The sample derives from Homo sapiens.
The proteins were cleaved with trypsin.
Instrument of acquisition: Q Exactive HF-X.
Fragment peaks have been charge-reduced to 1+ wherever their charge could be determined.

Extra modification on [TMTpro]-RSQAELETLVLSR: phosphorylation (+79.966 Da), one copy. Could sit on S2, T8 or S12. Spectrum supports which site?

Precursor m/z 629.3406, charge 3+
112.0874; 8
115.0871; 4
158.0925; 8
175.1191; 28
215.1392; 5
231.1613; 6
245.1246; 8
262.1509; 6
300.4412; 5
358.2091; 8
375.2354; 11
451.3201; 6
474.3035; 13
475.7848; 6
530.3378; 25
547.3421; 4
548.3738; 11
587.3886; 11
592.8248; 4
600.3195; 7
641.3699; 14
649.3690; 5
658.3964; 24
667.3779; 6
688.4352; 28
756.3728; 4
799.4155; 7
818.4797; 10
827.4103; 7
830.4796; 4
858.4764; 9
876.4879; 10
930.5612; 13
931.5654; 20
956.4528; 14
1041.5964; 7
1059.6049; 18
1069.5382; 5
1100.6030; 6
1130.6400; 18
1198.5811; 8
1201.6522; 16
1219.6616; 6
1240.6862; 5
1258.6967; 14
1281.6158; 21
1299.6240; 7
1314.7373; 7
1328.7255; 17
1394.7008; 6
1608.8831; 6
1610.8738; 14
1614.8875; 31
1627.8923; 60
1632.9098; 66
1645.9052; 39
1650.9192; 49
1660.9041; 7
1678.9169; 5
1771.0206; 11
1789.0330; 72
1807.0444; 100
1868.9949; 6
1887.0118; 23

The site is S2, that is, [TMTpro]-RS[Phospho]QAELETLVLSR. y6 at 688.4352, y9 at 1059.6049 and y10 at 1130.6400: consistent with S2, not with T8. On the basis of y6 at 688.4352, y9 at 1059.6049 and y10 at 1130.6400, the site that fits is S2, not S12.

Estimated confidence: 0.99
Identified fragments: y1 at 175.1191 | y2 at 262.1509 | y3 at 375.2354 | y4 at 474.3035 | y5 at 587.3886 | y6 at 688.4352 | y8 at 930.5612 | y9 at 1059.6049 | y10 at 1130.6400 | y11 at 1258.6967 | b1++ at 231.1613 | b3 at 756.3728 | b4 at 827.4103 | b5 at 956.4528 | b6 at 1069.5382 | b7 at 1198.5811 | b8 at 1299.6240 | y1-NH3 at 158.0925 | y2-NH3 at 245.1246 | y3-NH3 at 358.2091 | y9-H2O at 1041.5964 | y11-H2O at 1240.6862 | b2-H3PO4 at 530.3378 | b3-H3PO4 at 658.3964 | b5-H3PO4 at 858.4764 | b7-H3PO4 at 1100.6030 | b8-H3PO4 at 1201.6522 | b8-H2O at 1281.6158 | b9-H3PO4 at 1314.7373 | b9-H2O at 1394.7008 | a2 at 600.3195 | a4 at 799.4155 | immonium R-NH3 at 112.0874